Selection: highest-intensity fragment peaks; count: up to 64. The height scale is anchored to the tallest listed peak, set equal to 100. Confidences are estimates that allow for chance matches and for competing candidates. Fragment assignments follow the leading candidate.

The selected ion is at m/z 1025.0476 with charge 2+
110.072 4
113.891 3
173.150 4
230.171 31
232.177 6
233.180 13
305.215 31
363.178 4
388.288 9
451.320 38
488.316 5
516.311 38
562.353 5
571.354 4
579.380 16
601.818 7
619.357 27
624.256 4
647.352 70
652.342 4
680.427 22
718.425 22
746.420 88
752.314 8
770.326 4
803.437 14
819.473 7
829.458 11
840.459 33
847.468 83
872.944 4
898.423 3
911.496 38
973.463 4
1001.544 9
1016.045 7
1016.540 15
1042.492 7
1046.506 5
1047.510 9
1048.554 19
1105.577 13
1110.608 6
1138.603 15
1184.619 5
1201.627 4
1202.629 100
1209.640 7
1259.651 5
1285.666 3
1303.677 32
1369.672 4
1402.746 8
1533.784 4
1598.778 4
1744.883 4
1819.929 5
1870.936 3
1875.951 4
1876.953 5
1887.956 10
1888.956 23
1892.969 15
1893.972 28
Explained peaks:
1202.629  y8
746.420  b4
847.468  b5
647.352  b3
451.320  y1
911.496  y5
516.311  b2
840.459  y4
1303.677  y9
305.215  tag ion
619.357  a3
718.425  a4
680.427  y3
1048.554  y6
579.380  y2
1138.603  b8
1016.540  parent-NH3^2+
1105.577  y7
829.458  b5-H2O
1001.544  b7
1402.746  y10
1209.640  b9
601.818  y8^2+
1016.045  parent-H2O^2+
819.473  a5
1110.608  a8
562.353  y2-NH3
1184.619  y8-H2O
488.316  a2
363.178  int(PGHA)
1598.778  b12
624.256  int(PGHAC[Carbamidomethyl]T)
1533.784  y11
1369.672  b10
652.342  y9^2+
110.072  imm(H)
1285.666  y9-H2O
Best candidate: [TMTpro]-PNMVTPGHAC[Carbamidomethyl]TQK[TMTpro]
Match probability: 0.99
Also possible: none found
Mods: a TMTpro tag on the N-terminus, carbamidomethylation on C10 and a TMTpro tag on K13
Calculated monoisotopic mass: 2048.0792 Da
Mass error: +0.7 ppm
Backbone bonds with an ion: 11 of 12
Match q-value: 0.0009
From protein: Fructose-bisphosphate aldolase A (ALDOA, P04075)
Location: 231-243
Observed mass: 2048.081 Da
Order taken from the database: P1-N2

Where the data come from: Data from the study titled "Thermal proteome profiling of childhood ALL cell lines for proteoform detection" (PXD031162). Sampled organism(s): Homo sapiens. Sample details: material: cells; health: childhood B cell precursor acute lymphoblastic leukemia; extract: soluble protein after heat treatment; fraction: 57. Proteolysis: trypsin. The mass spectrometer used was Q Exactive HF, with HCD as the fragmentation method.